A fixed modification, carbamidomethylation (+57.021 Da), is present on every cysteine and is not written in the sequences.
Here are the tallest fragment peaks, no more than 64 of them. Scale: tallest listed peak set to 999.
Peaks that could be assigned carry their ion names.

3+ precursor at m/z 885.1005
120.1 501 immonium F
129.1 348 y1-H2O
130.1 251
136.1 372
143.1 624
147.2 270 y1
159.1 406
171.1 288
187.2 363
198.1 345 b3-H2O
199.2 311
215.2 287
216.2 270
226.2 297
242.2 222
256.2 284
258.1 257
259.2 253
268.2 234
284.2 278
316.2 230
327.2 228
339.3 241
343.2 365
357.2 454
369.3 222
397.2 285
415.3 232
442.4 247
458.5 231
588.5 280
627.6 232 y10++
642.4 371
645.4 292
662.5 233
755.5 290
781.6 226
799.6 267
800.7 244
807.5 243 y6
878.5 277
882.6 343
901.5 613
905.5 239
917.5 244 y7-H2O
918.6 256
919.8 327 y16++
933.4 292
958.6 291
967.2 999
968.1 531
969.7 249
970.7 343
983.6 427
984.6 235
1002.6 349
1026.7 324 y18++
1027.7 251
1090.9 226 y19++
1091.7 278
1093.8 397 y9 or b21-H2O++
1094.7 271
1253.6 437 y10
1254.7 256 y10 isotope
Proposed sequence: ASGAWELTAELASICGTQLDEFRK - probable, 90%
Mods: only the fixed ones | Monoisotopic mass: 2652.2854 Da | Matched intensity: 20% | Bonds covered: 6 of 23 | From protein: von Willebrand factor A domain-containing protein 5A (A0A913YFS8) | Location: 1500-1523 | Organism: Exaiptasia diaphana | Observed mass: 2652.280 Da | Stretches of unproven order: A1-W5, L7-T8, A9-I14, C15-Q18, L19-R23

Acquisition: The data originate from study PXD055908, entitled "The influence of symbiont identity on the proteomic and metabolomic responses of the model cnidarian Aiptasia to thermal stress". In terms of species, the sample is from Exaiptasia diaphana. Conditions of this sample: material: host tissue fraction (symbionts removed). The proteins had been digested by trypsin. Instrument = Orbitrap Fusion Lumos; fragmentation = HCD. Low-resolution MS/MS; allow 0.5 m/z on fragment masses.